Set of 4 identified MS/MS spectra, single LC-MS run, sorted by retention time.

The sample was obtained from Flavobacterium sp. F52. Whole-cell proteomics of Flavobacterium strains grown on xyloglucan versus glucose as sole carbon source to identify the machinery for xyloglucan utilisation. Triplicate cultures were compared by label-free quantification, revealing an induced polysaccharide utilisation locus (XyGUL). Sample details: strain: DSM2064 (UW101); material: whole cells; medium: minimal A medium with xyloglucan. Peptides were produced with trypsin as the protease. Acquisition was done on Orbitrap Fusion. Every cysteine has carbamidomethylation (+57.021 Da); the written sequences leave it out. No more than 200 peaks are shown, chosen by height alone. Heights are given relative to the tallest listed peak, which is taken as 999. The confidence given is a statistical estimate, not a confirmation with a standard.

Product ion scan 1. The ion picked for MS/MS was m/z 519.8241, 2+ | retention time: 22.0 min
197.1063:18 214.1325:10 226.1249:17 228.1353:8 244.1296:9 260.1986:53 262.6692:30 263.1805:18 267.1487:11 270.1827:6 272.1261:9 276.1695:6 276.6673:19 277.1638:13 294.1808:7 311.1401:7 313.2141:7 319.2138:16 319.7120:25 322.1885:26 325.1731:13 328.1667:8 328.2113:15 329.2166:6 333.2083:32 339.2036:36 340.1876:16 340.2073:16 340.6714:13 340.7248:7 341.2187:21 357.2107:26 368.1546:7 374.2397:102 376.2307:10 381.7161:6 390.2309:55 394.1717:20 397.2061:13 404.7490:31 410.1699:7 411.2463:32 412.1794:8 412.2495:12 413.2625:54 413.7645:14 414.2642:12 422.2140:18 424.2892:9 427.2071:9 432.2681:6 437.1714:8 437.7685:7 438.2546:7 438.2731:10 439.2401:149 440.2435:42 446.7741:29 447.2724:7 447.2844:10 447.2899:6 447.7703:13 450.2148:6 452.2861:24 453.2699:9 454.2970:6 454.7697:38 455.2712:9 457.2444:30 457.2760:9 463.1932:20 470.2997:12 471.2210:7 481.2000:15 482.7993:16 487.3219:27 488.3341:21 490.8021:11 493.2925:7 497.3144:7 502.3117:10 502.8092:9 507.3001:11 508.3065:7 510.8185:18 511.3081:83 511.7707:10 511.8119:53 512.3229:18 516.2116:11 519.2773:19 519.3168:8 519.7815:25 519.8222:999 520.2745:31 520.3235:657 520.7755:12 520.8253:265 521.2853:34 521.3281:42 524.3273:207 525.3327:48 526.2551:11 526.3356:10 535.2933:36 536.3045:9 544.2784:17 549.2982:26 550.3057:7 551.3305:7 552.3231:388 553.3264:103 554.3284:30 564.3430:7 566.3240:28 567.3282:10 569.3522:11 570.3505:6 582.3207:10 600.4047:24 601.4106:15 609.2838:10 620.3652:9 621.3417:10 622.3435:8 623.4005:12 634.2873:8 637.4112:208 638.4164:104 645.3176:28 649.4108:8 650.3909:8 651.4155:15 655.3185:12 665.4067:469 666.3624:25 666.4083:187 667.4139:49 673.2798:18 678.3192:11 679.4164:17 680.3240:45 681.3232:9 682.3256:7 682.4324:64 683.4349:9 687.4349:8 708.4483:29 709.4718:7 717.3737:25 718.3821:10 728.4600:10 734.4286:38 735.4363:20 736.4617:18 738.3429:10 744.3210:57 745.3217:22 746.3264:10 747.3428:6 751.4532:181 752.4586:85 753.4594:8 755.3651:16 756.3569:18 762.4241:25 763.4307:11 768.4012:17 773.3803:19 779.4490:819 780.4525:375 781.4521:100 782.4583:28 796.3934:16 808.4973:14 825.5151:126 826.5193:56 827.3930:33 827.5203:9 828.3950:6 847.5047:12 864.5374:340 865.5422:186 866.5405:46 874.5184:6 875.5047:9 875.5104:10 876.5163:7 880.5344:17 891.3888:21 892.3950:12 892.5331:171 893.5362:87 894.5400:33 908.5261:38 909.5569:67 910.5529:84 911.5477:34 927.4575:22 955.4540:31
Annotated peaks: 519.8222 -> precursor++ | 779.4490 -> b(7) | 520.3235 -> precursor++ 13C | 665.4067 -> b(6) | 552.3231 -> b(5) | 780.4525 -> b(7) 13C | 864.5374 -> a(8) | 520.8253 -> precursor++ 13C2 | 637.4112 -> a(6) | 524.3273 -> a(5) | 666.4083 -> b(6) 13C | 865.5422 -> a(8) 13C | 751.4532 -> a(7) | 892.5331 -> b(8) | 439.2401 -> b(4) | 825.5151 -> y(7) | 638.4164 -> a(6) 13C | 553.3264 -> b(5) 13C | 374.2397 -> y(3) | 781.4521 -> b(7) 13C2 | 893.5362 -> b(8) 13C | 752.4586 -> a(7) 13C | 511.3081 -> precursor-NH3++ | 826.5193 -> y(7) 13C | 390.2309 -> b(7)++ | 413.2625 -> y(7)++ | 511.8119 -> precursor-NH3++ 13C | 260.1986 -> y(2) | 667.4139 -> b(6) 13C2 | 525.3327 -> a(5) 13C | 866.5405 -> a(8) 13C2 | 521.3281 -> precursor++ 13C3 | 440.2435 -> b(4) 13C | 339.2036 -> int PQL | 535.2933 -> b(5)-NH3 | 894.5400 -> b(8) 13C2 | 333.2083 -> b(6)++ | 411.2463 -> a(4) | 404.7490 -> y(7)-NH3++ | 554.3284 -> b(5) 13C2 | 446.7741 -> b(8)++ | 782.4583 -> b(7) 13C3 | 566.3240 -> int PQLLN | 487.3219 -> y(4) | 357.2107 -> y(3)-NH3 | 762.4241 -> b(7)-NH3 | 452.2861 -> int PQLL | 600.4047 -> y(5) | 341.2187 -> int LLN | 276.6673 -> b(5)++ | 510.8185 -> precursor-H2O++ | 197.1063 -> b(2)-NH3 | 422.2140 -> b(4)-NH3 | 679.4164 -> int PQLLNL | 482.7993 -> y(8)-NH3++ | 340.2073 -> int PQL 13C | 601.4106 -> y(5) 13C | 413.7645 -> y(7)++ 13C | 808.4973 -> y(7)-NH3 | 470.2997 -> y(4)-NH3 | 414.2642 -> y(7)++ 13C2 | 412.2495 -> a(4) 13C | 763.4307 -> b(7)-NH3 13C | 875.5104 -> b(8)-NH3 | 526.3356 -> a(5) 13C2 | 728.4600 -> y(6) | 567.3282 -> int PQLLN 13C | 214.1325 -> b(2) | 827.5203 -> y(7) 13C2 | 753.4594 -> a(7) 13C2 | 228.1353 -> int LN | 438.2546 -> b(8)-NH3++ | 437.7685 -> b(8)-H2O++ | 447.2724 -> b(8)++ 13C | 876.5163 -> b(8)-NH3 13C | 381.7161 -> b(7)-NH3++ | 874.5184 -> b(8)-H2O
Suggested sequence: GRPQLLNLK [0.99]
Mass error: -0.9 ppm

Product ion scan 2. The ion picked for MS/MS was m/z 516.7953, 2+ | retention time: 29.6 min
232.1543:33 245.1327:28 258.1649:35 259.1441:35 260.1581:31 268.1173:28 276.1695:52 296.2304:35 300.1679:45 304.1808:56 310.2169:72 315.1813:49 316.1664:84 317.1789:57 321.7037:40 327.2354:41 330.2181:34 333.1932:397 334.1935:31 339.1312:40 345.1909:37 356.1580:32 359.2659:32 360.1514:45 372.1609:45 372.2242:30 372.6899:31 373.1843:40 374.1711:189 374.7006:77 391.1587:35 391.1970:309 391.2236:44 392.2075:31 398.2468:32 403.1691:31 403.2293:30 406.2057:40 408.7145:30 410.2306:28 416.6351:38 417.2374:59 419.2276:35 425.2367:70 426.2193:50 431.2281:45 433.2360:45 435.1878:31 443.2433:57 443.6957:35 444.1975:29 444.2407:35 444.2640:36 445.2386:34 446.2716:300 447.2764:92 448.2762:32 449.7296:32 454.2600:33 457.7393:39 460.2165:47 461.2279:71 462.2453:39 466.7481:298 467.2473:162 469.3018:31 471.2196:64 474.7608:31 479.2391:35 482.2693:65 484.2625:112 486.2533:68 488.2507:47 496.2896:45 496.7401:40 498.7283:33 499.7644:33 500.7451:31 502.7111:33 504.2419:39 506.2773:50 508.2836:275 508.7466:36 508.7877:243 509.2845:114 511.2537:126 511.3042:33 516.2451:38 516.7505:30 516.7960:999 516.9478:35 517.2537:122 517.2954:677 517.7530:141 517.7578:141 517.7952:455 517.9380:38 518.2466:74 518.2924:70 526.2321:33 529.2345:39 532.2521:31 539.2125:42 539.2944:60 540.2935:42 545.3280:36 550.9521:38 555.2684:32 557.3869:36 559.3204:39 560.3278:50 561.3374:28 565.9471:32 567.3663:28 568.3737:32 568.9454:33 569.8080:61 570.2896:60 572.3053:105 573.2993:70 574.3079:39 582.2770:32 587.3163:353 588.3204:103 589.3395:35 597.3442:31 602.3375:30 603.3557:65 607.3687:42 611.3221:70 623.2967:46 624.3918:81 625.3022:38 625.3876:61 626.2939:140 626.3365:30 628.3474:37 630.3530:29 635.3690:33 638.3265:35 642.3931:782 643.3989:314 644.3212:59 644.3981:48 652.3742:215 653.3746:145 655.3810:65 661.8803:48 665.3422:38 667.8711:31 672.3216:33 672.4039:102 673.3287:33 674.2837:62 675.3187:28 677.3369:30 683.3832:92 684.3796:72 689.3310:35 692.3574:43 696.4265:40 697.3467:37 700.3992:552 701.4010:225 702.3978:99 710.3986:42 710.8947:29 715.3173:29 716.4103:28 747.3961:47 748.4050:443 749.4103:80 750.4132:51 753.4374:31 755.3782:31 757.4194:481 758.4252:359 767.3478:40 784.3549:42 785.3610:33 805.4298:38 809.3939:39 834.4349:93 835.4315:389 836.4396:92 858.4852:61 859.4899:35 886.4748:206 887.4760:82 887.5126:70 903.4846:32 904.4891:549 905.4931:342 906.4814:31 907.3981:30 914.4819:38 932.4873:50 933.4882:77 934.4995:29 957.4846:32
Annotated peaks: 516.7960 -> precursor++ | 642.3931 -> y(5) | 517.2954 -> precursor++ 13C | 700.3992 -> b(6) | 904.4891 -> y(7) | 757.4194 -> y(6) | 517.7952 -> precursor++ 13C2 | 333.1932 -> y(2) | 758.4252 -> y(6) 13C | 587.3163 -> b(5) | 905.4931 -> y(7) 13C | 643.3989 -> y(5) 13C | 391.1970 -> b(3) | 446.2716 -> y(3) | 508.2836 -> precursor-NH3++ | 508.7877 -> precursor-NH3++ 13C | 701.4010 -> b(6) 13C | 886.4748 -> b(7) | 374.1711 -> b(3)-NH3 | 509.2845 -> precursor-NH3++ 13C2 | 588.3204 -> b(5) 13C | 672.4039 -> a(6) | 702.3978 -> b(6) 13C2 | 447.2764 -> y(3) 13C | 683.3832 -> b(6)-NH3 | 316.1664 -> y(2)-NH3 | 887.4760 -> b(7) 13C | 518.2924 -> precursor++ 13C3 | 425.2367 -> int DPVL | 471.2196 -> b(4)-NH3 | 858.4852 -> a(7) | 570.2896 -> b(5)-NH3 | 276.1695 -> b(2) | 315.1813 -> y(2)-H2O | 644.3981 -> y(5) 13C2 | 488.2507 -> b(4) | 360.1514 -> int FDP | 300.1679 -> int LW | 496.2896 -> int PVLW | 321.7037 -> y(5)++ | 373.1843 -> b(3)-H2O | 559.3204 -> a(5) | 259.1441 -> b(2)-NH3 | 444.2407 -> y(7)-NH3++ | 859.4899 -> a(7) 13C | 448.2762 -> y(3) 13C2 | 334.1935 -> y(2) 13C
Suggested sequence: KFDPVLWK [0.99]
Mass error: -4.2 ppm

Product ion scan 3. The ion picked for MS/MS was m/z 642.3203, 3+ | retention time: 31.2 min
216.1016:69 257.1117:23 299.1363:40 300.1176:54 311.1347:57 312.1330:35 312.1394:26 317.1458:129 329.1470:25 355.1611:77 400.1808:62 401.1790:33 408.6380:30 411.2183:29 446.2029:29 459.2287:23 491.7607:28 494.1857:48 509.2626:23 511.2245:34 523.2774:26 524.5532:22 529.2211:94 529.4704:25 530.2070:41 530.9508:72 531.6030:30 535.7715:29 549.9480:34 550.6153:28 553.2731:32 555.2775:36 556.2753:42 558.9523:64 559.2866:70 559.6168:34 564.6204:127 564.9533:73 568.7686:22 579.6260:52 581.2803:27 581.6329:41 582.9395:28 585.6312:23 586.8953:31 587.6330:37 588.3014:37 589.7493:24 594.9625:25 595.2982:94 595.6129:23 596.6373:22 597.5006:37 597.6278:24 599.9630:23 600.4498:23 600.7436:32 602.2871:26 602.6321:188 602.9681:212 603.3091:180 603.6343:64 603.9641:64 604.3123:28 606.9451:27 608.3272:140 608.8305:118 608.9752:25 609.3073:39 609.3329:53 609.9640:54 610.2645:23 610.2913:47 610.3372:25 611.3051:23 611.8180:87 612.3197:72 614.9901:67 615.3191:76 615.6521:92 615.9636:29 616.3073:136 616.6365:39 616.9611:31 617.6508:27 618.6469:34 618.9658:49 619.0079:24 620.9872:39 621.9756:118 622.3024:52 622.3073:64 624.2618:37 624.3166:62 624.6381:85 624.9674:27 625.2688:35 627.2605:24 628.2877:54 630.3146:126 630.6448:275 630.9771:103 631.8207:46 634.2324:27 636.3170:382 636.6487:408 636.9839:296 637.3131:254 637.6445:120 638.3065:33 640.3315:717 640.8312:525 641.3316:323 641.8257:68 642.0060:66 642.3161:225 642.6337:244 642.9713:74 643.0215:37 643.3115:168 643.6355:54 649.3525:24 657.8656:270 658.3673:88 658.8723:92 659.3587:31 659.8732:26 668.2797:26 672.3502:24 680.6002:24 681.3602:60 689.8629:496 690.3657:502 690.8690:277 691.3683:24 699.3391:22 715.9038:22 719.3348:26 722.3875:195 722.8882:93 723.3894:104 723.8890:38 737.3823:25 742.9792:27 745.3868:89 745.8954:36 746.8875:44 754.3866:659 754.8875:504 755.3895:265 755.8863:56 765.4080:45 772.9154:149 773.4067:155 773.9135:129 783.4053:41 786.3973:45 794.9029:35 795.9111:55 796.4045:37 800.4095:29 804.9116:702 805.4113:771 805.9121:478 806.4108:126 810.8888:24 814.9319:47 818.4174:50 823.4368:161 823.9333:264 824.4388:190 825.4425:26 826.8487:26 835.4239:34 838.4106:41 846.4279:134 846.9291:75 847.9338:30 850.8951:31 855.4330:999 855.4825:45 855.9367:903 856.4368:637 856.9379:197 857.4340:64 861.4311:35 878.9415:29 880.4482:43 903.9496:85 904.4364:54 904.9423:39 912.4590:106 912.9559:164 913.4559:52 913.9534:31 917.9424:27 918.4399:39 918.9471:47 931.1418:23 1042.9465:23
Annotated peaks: 855.4330 -> y(14)++ | 855.9367 -> y(14)++ 13C | 805.4113 -> y(13)++ 13C | 640.3315 -> y(10)++ | 804.9116 -> y(13)++ | 754.3866 -> y(12)++ | 856.4368 -> y(14)++ 13C2 | 640.8312 -> y(10)++ 13C | 754.8875 -> y(12)++ 13C | 690.3657 -> y(11)++ 13C | 689.8629 -> y(11)++ | 805.9121 -> y(13)++ 13C2 | 636.6487 -> precursor-H2O+++ 13C | 636.3170 -> precursor-H2O+++ | 641.3316 -> y(10)++ 13C2 | 636.9839 -> precursor-H2O+++ 13C2 | 690.8690 -> y(11)++ 13C2 | 657.8656 -> y(11)-CH4SO++ | 755.3895 -> y(12)++ 13C2 | 823.9333 -> y(14)-CH4SO++ 13C | 637.3131 -> precursor-H2O+++ 13C3 | 856.9379 -> y(14)++ 13C3 | 722.3875 -> y(12)-CH4SO++ | 824.4388 -> y(14)-CH4SO++ 13C2 | 912.9559 -> y(15)++ 13C | 823.4368 -> y(14)-CH4SO++ | 772.9154 -> y(13)-CH4SO++ | 846.4279 -> y(14)-H2O++ | 317.1458 -> b(3) | 806.4108 -> y(13)++ 13C3 | 912.4590 -> y(15)++ | 723.3894 -> y(12)-CH4SO++ 13C2 | 529.2211 -> b(5)-H2O | 722.8882 -> y(12)-CH4SO++ 13C | 658.8723 -> y(11)-CH4SO++ 13C2 | 745.3868 -> y(12)-H2O++ | 658.3673 -> y(11)-CH4SO++ 13C | 611.8180 -> y(9)++ | 903.9496 -> y(15)-NH3++ | 846.9291 -> y(14)-H2O++ 13C | 612.3197 -> y(9)++ 13C | 216.1016 -> b(2) | 400.1808 -> b(4)-H2O | 681.3602 -> y(11)-NH3++ | 755.8863 -> y(12)++ 13C3 | 795.9111 -> y(13)-H2O++ | 300.1176 -> b(3)-NH3 | 628.2877 -> b(6)-H2O | 913.4559 -> y(15)++ 13C2 | 631.8207 -> y(10)-NH3++ | 530.2070 -> b(5)-NH3 | 299.1363 -> b(3)-H2O | 620.9872 -> precursor-CH4SO+++ | 723.8890 -> y(12)-CH4SO++ 13C3 | 555.2775 -> y(8)++ | 745.8954 -> y(12)-H2O++ 13C | 913.9534 -> y(15)++ 13C3 | 523.2774 -> y(8)-CH4SO++ | 691.3683 -> y(11)++ 13C3
Suggested sequence: TNTTEVGLEM[Oxidation]QFLNRR [0.99]
Mass error: -4.2 ppm

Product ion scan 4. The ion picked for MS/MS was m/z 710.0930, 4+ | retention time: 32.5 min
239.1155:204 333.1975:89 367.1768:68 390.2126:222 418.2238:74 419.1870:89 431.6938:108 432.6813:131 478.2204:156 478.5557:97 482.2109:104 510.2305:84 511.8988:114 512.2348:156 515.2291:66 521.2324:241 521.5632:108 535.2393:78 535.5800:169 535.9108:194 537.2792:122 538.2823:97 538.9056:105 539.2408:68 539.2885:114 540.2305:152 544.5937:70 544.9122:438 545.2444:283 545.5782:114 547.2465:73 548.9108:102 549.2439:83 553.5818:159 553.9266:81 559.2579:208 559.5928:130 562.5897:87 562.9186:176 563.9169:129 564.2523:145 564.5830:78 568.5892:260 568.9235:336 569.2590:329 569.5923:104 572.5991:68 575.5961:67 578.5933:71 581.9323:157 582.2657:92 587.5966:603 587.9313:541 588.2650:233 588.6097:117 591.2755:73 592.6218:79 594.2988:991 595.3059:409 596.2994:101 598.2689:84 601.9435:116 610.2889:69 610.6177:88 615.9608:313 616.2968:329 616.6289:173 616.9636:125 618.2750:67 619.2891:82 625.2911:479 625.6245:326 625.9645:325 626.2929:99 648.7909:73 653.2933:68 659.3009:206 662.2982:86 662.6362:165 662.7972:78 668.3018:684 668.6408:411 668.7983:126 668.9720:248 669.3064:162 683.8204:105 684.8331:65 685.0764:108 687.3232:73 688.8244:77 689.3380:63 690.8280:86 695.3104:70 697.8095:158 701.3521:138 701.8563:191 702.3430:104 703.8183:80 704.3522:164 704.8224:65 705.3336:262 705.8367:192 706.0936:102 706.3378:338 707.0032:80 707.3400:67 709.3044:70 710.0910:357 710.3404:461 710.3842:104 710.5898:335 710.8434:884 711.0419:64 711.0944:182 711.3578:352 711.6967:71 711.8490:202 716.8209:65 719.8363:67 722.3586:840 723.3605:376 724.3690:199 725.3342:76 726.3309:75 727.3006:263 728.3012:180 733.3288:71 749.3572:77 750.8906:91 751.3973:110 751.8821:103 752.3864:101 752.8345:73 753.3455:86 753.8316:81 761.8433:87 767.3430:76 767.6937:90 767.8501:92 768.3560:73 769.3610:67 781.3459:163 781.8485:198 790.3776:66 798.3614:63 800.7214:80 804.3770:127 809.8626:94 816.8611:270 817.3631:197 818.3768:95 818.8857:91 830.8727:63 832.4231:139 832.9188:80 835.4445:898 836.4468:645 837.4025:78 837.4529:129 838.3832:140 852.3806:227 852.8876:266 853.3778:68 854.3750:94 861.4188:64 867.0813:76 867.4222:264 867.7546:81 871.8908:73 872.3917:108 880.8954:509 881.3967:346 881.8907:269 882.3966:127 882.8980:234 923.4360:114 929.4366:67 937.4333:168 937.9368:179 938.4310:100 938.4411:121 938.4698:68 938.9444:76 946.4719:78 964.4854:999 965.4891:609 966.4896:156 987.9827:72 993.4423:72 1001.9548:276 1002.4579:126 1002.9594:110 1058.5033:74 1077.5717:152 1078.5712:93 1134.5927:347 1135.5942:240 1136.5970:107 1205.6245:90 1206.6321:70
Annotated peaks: 964.4854 -> y(8) | 594.2988 -> y(5) | 835.4445 -> y(7) | 710.8434 -> precursor++++ 13C3 | 722.3586 -> y(6) | 668.3018 -> b(13)++ | 836.4468 -> y(7) 13C | 965.4891 -> y(8) 13C | 587.5966 -> b(18)+++ | 587.9313 -> b(18)+++ 13C | 880.8954 -> b(18)++ | 625.2911 -> b(19)+++ | 710.3404 -> precursor++++ 13C | 544.9122 -> b(16)+++ | 595.3059 -> y(5) 13C | 723.3605 -> y(6) 13C | 710.0910 -> precursor++++ | 1134.5927 -> y(10) | 881.3967 -> b(18)++ 13C | 568.9235 -> b(17)+++ 13C | 710.5898 -> precursor++++ 13C2 | 569.2590 -> b(17)+++ 13C2 | 625.6245 -> b(19)+++ 13C | 625.9645 -> b(19)+++ 13C2 | 545.2444 -> b(16)+++ 13C | 1001.9548 -> b(20)++ | 816.8611 -> b(16)++ | 881.8907 -> b(18)++ 13C2 | 852.8876 -> b(17)++ 13C | 727.3006 -> b(8) | 705.3336 -> y(6)-NH3 | 568.5892 -> b(17)+++ | 521.2324 -> b(15)+++ | 1135.5942 -> y(10) 13C | 588.2650 -> b(18)+++ 13C2 | 852.3806 -> b(17)++ | 390.2126 -> y(3) | 659.3009 -> b(13)-H2O++ | 239.1155 -> b(2) | 724.3690 -> y(6) 13C2 | 781.8485 -> b(15)++ 13C | 817.3631 -> b(16)++ 13C | 728.3012 -> b(8) 13C | 937.9368 -> b(19)++ 13C | 937.4333 -> b(19)++ | 704.3522 -> y(19)+++ | 781.3459 -> b(15)++ | 478.2204 -> b(14)+++ | 966.4896 -> y(8) 13C2 | 1077.5717 -> y(9) | 432.6813 -> b(9)++ | 837.4529 -> y(7) 13C2 | 882.3966 -> b(18)++ 13C3 | 1002.4579 -> b(20)++ 13C | 668.7983 -> b(13)++ 13C | 537.2792 -> y(4) | 938.4411 -> b(19)++ 13C2 | 539.2885 -> y(9)++ | 545.5782 -> b(16)+++ 13C2 | 1002.9594 -> b(20)++ 13C2 | 521.5632 -> b(15)+++ 13C | 872.3917 -> b(18)-H2O++ 13C | 1136.5970 -> y(10) 13C2 | 482.2109 -> b(10)++ | 569.5923 -> b(17)+++ 13C3 | 751.8821 -> y(14)++ | 752.3864 -> y(14)++ 13C | 938.4310 -> b(19)++ 13C2 | 478.5557 -> b(14)+++ 13C | 1078.5712 -> y(9) 13C | 767.6937 -> b(23)+++ | 1205.6245 -> y(11) | 800.7214 -> y(22)+++ | 946.4719 -> y(8)-H2O | 867.0813 -> y(25)+++ | 938.9444 -> b(19)++ 13C3 | 418.2238 -> y(7)++ | 1058.5033 -> b(21)++ | 871.8908 -> b(18)-H2O++ | 993.4423 -> b(20)-NH3++ | 1206.6321 -> y(11) 13C | 684.8331 -> y(26)++++ | 716.8209 -> b(14)++
Suggested sequence: THGAASSDHVDKEPEAAGLELQGFGWK [0.99]
Mass error: +0.4 ppm